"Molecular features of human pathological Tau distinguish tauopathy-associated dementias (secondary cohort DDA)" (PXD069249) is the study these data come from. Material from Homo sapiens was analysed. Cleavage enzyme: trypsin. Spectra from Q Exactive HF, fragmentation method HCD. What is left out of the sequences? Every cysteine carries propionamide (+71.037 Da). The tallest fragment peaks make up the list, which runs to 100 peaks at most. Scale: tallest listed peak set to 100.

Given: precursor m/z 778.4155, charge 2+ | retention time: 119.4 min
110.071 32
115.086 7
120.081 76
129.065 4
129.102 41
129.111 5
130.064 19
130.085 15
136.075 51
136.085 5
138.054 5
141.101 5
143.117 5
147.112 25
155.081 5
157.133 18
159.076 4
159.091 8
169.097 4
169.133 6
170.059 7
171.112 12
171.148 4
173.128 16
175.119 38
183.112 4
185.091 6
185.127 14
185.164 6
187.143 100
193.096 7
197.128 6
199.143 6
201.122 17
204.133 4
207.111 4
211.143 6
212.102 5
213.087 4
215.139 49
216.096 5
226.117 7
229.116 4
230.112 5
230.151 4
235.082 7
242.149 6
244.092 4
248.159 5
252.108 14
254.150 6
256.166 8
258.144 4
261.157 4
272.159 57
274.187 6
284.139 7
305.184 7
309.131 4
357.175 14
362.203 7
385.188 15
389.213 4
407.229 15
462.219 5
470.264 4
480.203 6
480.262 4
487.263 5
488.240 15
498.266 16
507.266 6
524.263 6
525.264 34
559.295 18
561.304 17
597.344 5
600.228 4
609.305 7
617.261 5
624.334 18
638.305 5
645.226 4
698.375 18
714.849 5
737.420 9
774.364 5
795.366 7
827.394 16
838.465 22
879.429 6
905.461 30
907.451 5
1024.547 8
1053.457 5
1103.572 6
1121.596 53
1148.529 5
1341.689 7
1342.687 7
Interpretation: TIGYPWTLVYGTGK
Estimated confidence: 99%
Mods: none | Molecular formula: C75H110N16O20 | Calculated mass: 1554.8082 Da | Precursor error: +5.3 ppm | Share of listed intensity explained: 48% | Backbone bonds with an ion: 12 of 13 | Measured neutral mass: 1554.816 Da
Ion assignments: {"y1": 147.112, "y2": 204.133, "y3": 305.184, "y4": 362.203, "y5": 525.264, "y6": 624.334, "y7": 737.420, "y8": 838.465, "y9": 1024.547, "y10": 1121.596, "y10++": 561.304, "y12": 1341.689, "b2": 215.139, "b3": 272.159, "y1-H2O": 129.102, "y1-NH3": 130.085, "y10-H2O": 1103.572, "b2-H2O": 197.128, "b3-H2O": 254.150, "a2": 187.143, "IG-CO internal": 143.117, "GT internal": 159.076, "IG internal": 171.112, "GTG internal": 216.096, "PW internal": 284.139, "PWT internal": 385.188, "imm Y": 136.075, "imm W": 159.091, "y12 M+1": 1342.687}